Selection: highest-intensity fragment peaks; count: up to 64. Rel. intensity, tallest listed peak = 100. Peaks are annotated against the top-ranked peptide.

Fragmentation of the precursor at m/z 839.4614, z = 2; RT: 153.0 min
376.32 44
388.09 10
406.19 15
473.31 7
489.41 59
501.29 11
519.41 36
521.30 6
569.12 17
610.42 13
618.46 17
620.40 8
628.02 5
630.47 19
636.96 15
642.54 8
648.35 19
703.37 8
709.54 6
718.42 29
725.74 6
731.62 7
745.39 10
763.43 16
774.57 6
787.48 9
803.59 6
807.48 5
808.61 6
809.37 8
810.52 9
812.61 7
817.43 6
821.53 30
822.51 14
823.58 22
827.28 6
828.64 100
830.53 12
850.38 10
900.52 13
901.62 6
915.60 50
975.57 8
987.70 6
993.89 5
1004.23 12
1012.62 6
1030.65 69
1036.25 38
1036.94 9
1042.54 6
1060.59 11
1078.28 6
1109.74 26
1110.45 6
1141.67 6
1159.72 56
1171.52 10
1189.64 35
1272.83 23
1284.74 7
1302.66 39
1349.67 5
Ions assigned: 828.64 y5 | 1030.65 y7 | 489.41 y2 | 1159.72 y8 | 915.60 y6 | 376.32 y1 | 1302.66 b11 | 519.41 b4 | 1189.64 b10 | 718.42 y10²⁺ | 1272.83 y9 | 648.35 b5 | 630.47 b5-H2O | 618.46 y3 | 763.43 b6 | 406.19 b3 | 636.96 y9²⁺ | 830.53 p-H2O²⁺ | 1060.59 b9 | 501.29 b4-H2O | 1171.52 b10-H2O | 745.39 b6-H2O | 850.38 b7 | 810.52 y5-H2O | 620.40 a5 | 1284.74 b11-H2O | 731.62 y4 | 709.54 y10-H2O²⁺ | 1012.62 y7-H2O | 1141.67 y8-H2O | 1042.54 b9-H2O | 628.02 y9-H2O²⁺
Best hit: ELYLEDSPLELK(+229.16) (near certain, 99%)
Formula: C74[13C]4H125N14[15N]O25
Theoretical neutral mass: 1676.9076 Da
Precursor mass error: +0.4 ppm
Share of listed intensity explained: 69%
Cleavages seen: 10 of 11
Organism: Homo sapiens
Precursor neutral mass: 1676.908 Da

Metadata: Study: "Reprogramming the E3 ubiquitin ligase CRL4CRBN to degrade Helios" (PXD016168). The sample derives from Homo sapiens. Experimental condition: run type: fraction series; strain: Jurkat; material: cells; health: T-cell acute lymphoblastic leukemia cell line; time: 4 hours; tmt channels: vehicle (DMSO) x3, ALV1 1 µM, ALV2 1 µM; fraction: 24. For digestion, trypsin was used. Which instrument and fragmentation? Orbitrap Fusion Lumos and CID. Expect fragment mass errors of up to 0.5 m/z.